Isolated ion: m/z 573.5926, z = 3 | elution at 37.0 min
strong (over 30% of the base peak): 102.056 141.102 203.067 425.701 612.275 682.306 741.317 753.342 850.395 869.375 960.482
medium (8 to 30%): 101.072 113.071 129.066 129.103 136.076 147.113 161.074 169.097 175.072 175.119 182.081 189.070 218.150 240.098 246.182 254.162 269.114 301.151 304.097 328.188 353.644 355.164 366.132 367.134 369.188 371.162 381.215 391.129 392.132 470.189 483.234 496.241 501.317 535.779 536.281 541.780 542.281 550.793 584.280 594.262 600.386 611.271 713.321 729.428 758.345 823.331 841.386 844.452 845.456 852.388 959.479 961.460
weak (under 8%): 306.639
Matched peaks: y1+ +K 147.113, y2+ +A 218.150, y3+ +Y 381.215, y4+ +D 496.241, y5+ +D 611.271, y6+ +A 682.306, y7+ +A 753.342, y8+ +P 850.395, y8++ 425.701, b2+ +RP 254.162, b3+ +D 369.188, b4+ +N 483.234, b5+ +E 612.275, b5++ 306.639, b6+ +E 741.317, b6++ 371.162, b7+ +Q 869.375, y1-H2O+ 129.103, b5-H2O+ 594.262, a5+ 584.280, a6+ 713.321, a7+ 841.386, int(PA-CO) 141.102, int(PA) 169.097, int(EQP) 355.164, int(PAADD) 470.189, Q immonium 101.072, E immonium 102.056, Y immonium 136.076
Ranked matches:
* RPDNEEQPAADDYAK (confidence 0.99)
Mods: none
Chemical formula: C71H107N21O29
Precursor mass error: +0.9 ppm
Matched intensity: 57%
Neutral mass: 1717.756 Da
Residues whose order the peaks leave open: R1-P2

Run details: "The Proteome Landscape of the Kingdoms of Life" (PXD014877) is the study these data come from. Conditions of this sample: organism: Gallus gallus; fraction: high-pH fraction 7. Cleavage enzyme: trypsin. Instrument used: Q Exactive. Fragmentation used: HCD.